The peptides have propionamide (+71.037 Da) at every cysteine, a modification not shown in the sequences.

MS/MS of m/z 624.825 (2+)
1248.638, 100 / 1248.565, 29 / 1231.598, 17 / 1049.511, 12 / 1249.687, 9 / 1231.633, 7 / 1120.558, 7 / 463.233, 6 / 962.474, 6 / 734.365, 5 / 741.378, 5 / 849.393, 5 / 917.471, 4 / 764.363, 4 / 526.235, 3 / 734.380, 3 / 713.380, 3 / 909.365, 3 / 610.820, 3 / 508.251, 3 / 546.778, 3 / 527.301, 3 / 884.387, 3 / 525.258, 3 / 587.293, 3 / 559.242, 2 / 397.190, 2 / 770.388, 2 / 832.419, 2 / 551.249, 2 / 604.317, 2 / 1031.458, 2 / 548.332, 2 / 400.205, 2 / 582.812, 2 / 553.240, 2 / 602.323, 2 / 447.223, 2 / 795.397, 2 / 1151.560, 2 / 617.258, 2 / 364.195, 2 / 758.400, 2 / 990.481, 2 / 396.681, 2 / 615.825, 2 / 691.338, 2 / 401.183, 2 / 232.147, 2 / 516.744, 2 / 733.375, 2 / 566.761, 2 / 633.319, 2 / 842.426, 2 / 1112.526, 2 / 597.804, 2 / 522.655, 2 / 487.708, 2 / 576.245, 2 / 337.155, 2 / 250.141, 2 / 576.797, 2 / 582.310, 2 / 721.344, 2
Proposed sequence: KASLDTSELER
Estimated probability: 90%
Backbone bonds with an ion: 6 of 10
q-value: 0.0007
Organism: Homo sapiens
Observed mass: 1247.635 Da
Order not shown by the fragments: S7-R11
Peak identities:
633.32	y5
734.37	y6
849.39	y7
962.47	y8
1049.51	y9
525.26	y9 2+
1120.56	y10
516.74	y9-NH3 2+
615.83	precursor-H2O 2+
1248.64	precursor

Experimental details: Material from Homo sapiens was analysed. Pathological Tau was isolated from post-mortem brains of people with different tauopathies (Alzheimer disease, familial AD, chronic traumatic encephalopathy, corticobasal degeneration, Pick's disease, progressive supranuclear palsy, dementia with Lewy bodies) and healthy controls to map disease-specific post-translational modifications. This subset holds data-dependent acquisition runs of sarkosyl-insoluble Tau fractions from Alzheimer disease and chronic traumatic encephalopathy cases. Experimental condition: material: cerebral cortex; clinical group: chronic traumatic encephalopathy; extract: sarkosyl-insoluble fraction. The protease here was trypsin. The measurements were made on timsTOF Pro.